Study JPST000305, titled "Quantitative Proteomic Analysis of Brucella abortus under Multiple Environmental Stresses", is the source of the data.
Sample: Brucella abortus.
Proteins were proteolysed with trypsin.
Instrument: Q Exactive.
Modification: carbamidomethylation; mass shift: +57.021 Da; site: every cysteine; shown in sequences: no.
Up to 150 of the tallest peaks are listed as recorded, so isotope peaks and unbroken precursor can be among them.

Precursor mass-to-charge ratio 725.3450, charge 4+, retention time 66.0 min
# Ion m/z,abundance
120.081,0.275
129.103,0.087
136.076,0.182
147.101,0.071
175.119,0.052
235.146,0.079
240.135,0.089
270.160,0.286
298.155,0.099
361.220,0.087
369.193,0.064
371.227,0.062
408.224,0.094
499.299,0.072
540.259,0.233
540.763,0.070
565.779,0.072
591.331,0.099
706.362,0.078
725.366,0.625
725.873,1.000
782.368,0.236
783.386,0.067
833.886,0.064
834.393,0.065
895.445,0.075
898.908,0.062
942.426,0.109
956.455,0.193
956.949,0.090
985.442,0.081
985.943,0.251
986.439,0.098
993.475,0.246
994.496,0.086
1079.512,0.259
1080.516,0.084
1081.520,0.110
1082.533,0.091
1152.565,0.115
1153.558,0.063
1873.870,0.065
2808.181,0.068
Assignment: EKLPEGFQSSEYLMEHGMVDMVVSR - 0.90
PTMs: none
Formula: C125H196N32O41S3
Calculated mass: 2897.3398 Da
Share of listed intensity explained: 23%
Bonds covered: 9 of 24
Protein match: Acetyl-coenzyme A carboxylase carboxyl transferase subunit beta (accD, Q57AF3)
Residues: 241-265
Protein's organism: Brucella abortus
Precursor neutral mass: 2897.351 Da
Residues the ladder does not order: E1-L3, P4-Q8, S9-E11, Y12-E15, G17-V19, M21-V22, V23-S24
Identified fragments:
mz,ion
120.081,immonium F
993.475,y9
136.076,immonium Y
591.331,y5
240.135,b2-H2O
361.220,y3
985.442,y17++
706.362,y6
565.779,y10++
834.393,y14++ 13C
833.886,y14++
371.227,b3
175.119,y1